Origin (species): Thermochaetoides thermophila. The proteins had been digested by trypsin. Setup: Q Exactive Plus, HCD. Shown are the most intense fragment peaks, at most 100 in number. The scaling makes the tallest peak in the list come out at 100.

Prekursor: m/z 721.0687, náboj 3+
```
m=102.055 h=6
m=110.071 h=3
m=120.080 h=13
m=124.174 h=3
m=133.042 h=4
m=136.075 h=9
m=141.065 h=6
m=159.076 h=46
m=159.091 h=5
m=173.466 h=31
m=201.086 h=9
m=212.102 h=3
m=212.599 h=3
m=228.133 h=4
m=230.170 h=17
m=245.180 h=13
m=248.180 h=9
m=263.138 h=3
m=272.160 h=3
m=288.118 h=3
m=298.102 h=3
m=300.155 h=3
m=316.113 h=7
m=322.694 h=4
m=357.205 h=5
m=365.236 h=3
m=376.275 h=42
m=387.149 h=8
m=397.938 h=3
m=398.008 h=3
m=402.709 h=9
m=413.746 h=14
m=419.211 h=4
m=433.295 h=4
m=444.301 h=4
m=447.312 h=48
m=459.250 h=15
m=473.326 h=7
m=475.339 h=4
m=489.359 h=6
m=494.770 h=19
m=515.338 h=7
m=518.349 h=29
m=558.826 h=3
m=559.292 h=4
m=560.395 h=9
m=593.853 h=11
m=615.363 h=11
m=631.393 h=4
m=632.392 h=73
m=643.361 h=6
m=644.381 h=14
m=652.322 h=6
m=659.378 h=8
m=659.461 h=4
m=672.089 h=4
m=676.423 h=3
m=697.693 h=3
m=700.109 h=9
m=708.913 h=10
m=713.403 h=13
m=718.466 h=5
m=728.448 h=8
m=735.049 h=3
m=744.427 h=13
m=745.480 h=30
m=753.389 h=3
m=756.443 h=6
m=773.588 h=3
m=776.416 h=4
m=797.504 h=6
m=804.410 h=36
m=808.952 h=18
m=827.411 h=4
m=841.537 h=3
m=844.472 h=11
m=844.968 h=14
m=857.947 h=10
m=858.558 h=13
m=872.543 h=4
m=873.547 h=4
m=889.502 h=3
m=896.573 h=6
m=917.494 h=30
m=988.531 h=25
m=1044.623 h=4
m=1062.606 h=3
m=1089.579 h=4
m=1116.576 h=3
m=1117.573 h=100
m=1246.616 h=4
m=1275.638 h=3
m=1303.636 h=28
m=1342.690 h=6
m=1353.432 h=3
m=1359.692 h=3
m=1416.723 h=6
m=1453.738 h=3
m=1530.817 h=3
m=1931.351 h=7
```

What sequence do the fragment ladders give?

From precursor m/z 721.0687 and charge 3+, the neutral mass comes to 2160.184 Da.

Starting from water plus a proton (19.018), the y series reads from the C-terminus:
y1 376.275: +357.257 = K(+229.16)
y2 447.312: +71.037 = A
y3 518.349: +71.037 = A
y4 632.392: +114.043 = N
y5 745.480: +113.088 = L/I
y6 858.558: +113.078 = L/I
y7 1044.623: +186.065 = E(+57.02)
Subtract the last y ion from the whole peptide (MH+): 1116.57 = an unassigned stretch

b ions in order from the N-terminus, measured from a proton (1.007):
b2 444.301: +443.294 = a gap that may be L/I + T, after taking off the terminal +229.16 (this step gives no order)
b3 515.338: +71.037 = A
b4 644.381: +129.043 = E
b5 804.410: +160.029 = C(+57.02)
b6 917.494: +113.084 = L/I
b7 988.531: +71.037 = A
b8 1117.573: +129.042 = E
b9 1303.636: +186.063 = E(+57.02)
b10 1416.723: +113.087 = L/I

Partial sequence: <443.294>AEC[Carbamidomethyl]LAEE[Carbamidomethyl]LLNAAK[TMT6plex]. Each L may be isoleucine.

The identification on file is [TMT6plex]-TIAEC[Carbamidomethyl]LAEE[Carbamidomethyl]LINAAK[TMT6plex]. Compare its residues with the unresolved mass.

Gap 443.294 -> [TMT6plex]-TI (443.295)
Peptide mass: 2160.187 Da (calculated).

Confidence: 90%
Matched peaks:
- 1117.573: b8+
- 632.392: y4+
- 447.312: y2+
- 376.275: y1+
- 804.410: b5+
- 917.494: b6+
- 745.480: y5+
- 518.349: y3+
- 1303.636: b9+
- 988.531: b7+
- 230.170: intact tag
- 644.381: b4+
- 858.558: y6+
- 615.363: y4-NH3+
- 201.086: internal AE
- 728.448: y5-NH3+
- 387.149: internal AEE[Carbamidomethyl]
- 316.113: internal EE[Carbamidomethyl]
- 515.338: b3+
- 1416.723: b10+
- 102.055: E immonium
- 444.301: b2+
- 1089.579: a8+
- 133.042: C(cam) immonium
- 776.416: a5+
- 228.133: internal IN
- 1044.623: y7+
- 889.502: a6+
- 300.155: internal E[Carbamidomethyl]L
- 298.102: internal EE[Carbamidomethyl]-H2O
- 841.537: y6-NH3+
- 288.118: internal EE[Carbamidomethyl]-CO
- 1275.638: a9+
- 272.160: internal E[Carbamidomethyl]L-CO